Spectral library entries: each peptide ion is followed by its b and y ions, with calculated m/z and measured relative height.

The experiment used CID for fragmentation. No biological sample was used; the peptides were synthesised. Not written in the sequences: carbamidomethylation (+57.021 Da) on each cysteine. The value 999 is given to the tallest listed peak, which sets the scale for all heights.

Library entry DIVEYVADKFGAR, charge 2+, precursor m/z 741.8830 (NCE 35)
229.118 100 b2
303.178 60 y3
328.187 80 b3
347.188 30 y6++
382.706 40 y7++
432.240 20 y8++
450.246 190 y4
457.229 150 b4
513.772 270 y9++
517.264 10 b9++
578.341 999 y5
619.309 549 b11++
620.293 330 b5
627.828 470 y11++
654.827 160 b12++
684.370 250 y12++
693.368 380 y6
719.361 190 b6
764.405 719 y7
790.398 90 b7
863.473 769 y8
905.425 80 b8
1026.537 579 y9
1155.579 320 y10
1180.589 70 b10
1237.610 20 b11
1254.648 90 y11
1308.647 20 b12

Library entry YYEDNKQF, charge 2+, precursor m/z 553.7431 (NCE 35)
166.086 110 y1
294.145 50 y2
326.158 10 y5++
327.134 400 b2
390.680 10 y6++
407.174 20 b6++
422.240 40 y3
456.177 130 b3
471.204 260 b7++
472.211 40 y7++
536.283 929 y4
571.203 70 b4
651.310 280 y5
685.246 40 b5
780.352 999 y6
813.341 240 b6
941.400 410 b7
943.416 90 y7

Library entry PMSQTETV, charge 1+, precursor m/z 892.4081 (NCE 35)
316.133 73 b3
348.177 21 y3
444.191 458 b4
449.224 31 y4
545.239 239 b5
577.283 83 y5
664.315 146 y6
674.281 999 b6
775.329 593 b7
795.355 21 y7

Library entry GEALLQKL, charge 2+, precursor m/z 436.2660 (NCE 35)
132.102 100 y1
187.071 380 b2
258.108 330 b3
260.197 320 y2
343.234 290 y6++
371.193 999 b4
388.255 370 y3
407.755 30 y7++
484.277 370 b5
501.340 739 y4
612.335 400 b6
614.424 310 y5
685.461 619 y6
740.430 569 b7

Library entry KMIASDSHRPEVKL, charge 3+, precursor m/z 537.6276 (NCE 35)
260.197 28 y2
266.152 28 b5++
359.265 113 y3
367.181 14 b7++
371.235 14 y6++
373.227 42 b3
435.711 169 b8++
439.764 28 y7++
444.264 70 b4
483.280 225 y8++
488.308 324 y4
513.761 113 b9++
584.309 42 y10++
585.361 42 y5
619.828 155 y11++
626.809 324 b11++
646.323 141 b6
676.370 661 y12++
733.355 28 b7
740.390 591 b13++
741.462 169 y6
741.890 999 y13++
870.414 169 b8

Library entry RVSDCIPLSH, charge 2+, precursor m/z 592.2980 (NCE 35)
243.109 310 y2
256.177 20 b2
343.209 30 b3
356.193 30 y3
366.179 30 b6++
414.705 80 b7++
453.246 899 y4
458.236 789 b4
471.247 30 b8++
514.247 30 y9++
514.763 50 b9++
566.330 80 y5
618.266 140 b5
726.360 370 y6
731.350 999 b6
828.403 30 b7
841.387 20 y7
928.419 20 y8
941.487 669 b8
1027.488 60 y9
1028.519 709 b9

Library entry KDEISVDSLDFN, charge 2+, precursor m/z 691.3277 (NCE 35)
244.129 80 b2
280.129 210 y2
336.682 20 b6++
373.172 40 b3
395.156 150 y3
486.256 529 b4
508.240 100 y4
551.767 140 b10++
573.288 180 b5
595.272 250 y5
625.301 360 b11++
672.356 999 b6
710.299 410 y6
787.383 360 b7
809.368 170 y7
874.415 170 b8
896.400 629 y8
987.499 529 b9
1009.484 80 y9
1102.526 549 b10
1138.526 30 y10
1249.595 470 b11
1253.553 10 y11